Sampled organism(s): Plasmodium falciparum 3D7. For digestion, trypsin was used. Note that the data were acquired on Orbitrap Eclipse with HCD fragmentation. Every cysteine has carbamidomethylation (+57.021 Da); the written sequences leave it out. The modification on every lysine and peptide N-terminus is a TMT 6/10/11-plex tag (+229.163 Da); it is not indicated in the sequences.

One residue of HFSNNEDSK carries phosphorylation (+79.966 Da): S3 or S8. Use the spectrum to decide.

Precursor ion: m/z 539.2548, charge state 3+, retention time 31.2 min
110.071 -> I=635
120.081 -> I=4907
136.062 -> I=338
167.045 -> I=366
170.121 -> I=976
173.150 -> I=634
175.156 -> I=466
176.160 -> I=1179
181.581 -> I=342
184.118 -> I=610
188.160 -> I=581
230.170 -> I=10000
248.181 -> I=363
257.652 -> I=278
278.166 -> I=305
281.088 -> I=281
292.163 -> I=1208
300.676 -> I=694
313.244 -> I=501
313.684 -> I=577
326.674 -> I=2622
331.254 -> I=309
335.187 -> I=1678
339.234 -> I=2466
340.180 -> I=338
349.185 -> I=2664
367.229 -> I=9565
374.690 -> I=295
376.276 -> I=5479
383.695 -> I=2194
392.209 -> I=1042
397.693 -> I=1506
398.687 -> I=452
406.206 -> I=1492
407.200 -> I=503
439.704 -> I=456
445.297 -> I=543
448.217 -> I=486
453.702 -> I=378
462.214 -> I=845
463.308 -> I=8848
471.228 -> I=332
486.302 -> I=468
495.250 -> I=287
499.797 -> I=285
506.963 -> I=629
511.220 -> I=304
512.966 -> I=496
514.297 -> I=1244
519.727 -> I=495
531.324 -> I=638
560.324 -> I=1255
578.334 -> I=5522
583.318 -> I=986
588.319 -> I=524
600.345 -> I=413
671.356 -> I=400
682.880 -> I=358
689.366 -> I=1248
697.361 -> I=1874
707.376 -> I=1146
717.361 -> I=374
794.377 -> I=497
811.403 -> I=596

Placement on S3 fits y(2) at 463.308, y(3) at 578.334 and y(4) at 707.376; placement on S8 does not. The answer is S3, corresponding to HFS[+79.9663]NNEDSK.

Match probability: 99%
Fragment ions: 230.170 = cleaved tag, 367.229 = b(1), 463.308 = y(2), 578.334 = y(3), 376.276 = y(1), 120.081 = imm(F), 349.185 = b(4)-H3PO4++, 339.234 = a(1), 697.361 = b(4)-H3PO4, 406.206 = b(5)-H3PO4++, 560.324 = y(3)-H2O, 689.366 = y(4)-H2O, 514.297 = b(2), 292.163 = b(3)-H3PO4++, 707.376 = y(4), 583.318 = b(3)-H3PO4, 110.071 = imm(H), 184.118 = b(1)++, 811.403 = b(5)-H3PO4, 445.297 = y(2)-H2O, 486.302 = a(2), 257.652 = b(2)++